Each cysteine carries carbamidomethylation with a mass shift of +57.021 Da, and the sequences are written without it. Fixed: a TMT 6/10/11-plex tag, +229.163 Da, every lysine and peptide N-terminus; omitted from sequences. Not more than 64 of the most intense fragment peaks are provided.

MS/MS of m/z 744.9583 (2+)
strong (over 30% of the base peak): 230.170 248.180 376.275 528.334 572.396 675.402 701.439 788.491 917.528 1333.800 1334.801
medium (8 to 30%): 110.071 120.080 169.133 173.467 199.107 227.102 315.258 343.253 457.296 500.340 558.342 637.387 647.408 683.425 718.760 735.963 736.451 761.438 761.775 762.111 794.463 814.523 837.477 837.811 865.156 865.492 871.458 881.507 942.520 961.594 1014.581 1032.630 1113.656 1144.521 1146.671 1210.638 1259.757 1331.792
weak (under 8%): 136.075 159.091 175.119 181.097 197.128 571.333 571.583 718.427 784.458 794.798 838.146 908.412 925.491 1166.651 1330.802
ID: LNAFIEPVK
Confidence in the match: confident, 99%
Modifications: only the fixed ones | Intensity explained: 59% | Organism: Chaetomium thermophilum | Observed mass: 1487.902 Da | Residues the ladder does not order: none
Peaks accounted for:
y_1: 376.275
y_3: 572.396
y_4: 701.439
y_5: 814.523
y_6: 961.594
y_7: 1032.630
y_8: 1146.671
b_1: 343.253
b_2: 457.296
b_3: 528.334
b_4: 675.402
b_5: 788.491
b_6: 917.528
b_7: 1014.581
b_8: 1113.656
y_4-H2O: 683.425
a_1: 315.258
a_3: 500.340
a_4: 647.408
p-H2O++: 735.963
p-NH3++: 736.451
internal PV-CO: 169.133
internal PV: 197.128
internal EP-CO: 199.107
internal EP: 227.102
immonium F: 120.080
cleaved tag: 230.170

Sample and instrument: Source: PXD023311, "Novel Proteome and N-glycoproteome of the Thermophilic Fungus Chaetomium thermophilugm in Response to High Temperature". The specimen is from Thermochaetoides thermophila. Sample conditions: strain: CGMCC 3.17990; material: mycelium; medium: CCM medium; time: 3 days growth; temperature: 30, 50 and 55 °C mixed in one TMT set; fraction: 17. Proteolysis was carried out with trypsin. Acquisition: HCD on Q Exactive Plus.